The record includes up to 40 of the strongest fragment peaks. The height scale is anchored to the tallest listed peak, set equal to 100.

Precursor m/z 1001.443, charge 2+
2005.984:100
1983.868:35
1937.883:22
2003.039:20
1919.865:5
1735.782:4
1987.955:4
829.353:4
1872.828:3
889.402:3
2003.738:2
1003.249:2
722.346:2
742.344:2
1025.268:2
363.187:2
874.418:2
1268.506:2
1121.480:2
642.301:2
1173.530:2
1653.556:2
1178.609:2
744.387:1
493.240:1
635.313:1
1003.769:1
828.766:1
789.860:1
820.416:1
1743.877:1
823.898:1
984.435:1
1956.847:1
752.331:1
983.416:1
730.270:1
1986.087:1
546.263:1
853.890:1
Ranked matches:
#1 EHM[Oxidation]TTNVFHFTFMSEK (good, 90%)
Modifications: oxidation on M3
Molecular formula: C89H128N22O27S2
Theoretical neutral mass: 2000.8761 Da
Intensity explained: 9%
Cleavages seen: 7 of 15
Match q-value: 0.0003
Neutral mass: 2000.871 Da
Residues the ladder does not order: M3-N6, F8-H9, T11-M13, S14-K16
Peak identities:
m/z 1735.782: y(14)
m/z 829.353: b(7)
m/z 1872.828: y(15)
m/z 889.402: y(7)
m/z 742.344: y(6)
m/z 363.187: y(3)
m/z 1173.530: y(9)
m/z 730.270: b(6)

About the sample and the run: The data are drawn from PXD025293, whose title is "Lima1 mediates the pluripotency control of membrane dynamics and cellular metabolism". Source species: Mus musculus. Experimental condition: treatment: proximity-dependent biotinylation of Lima1 interactors; extract: anti-biotin antibody enrichment of biotinylated peptides. The digest was prepared with trypsin. What were the spectra measured on? timsTOF Pro. These are deconvoluted peaks, so an ion of higher charge, the precursor included, can appear at its 1+ m/z.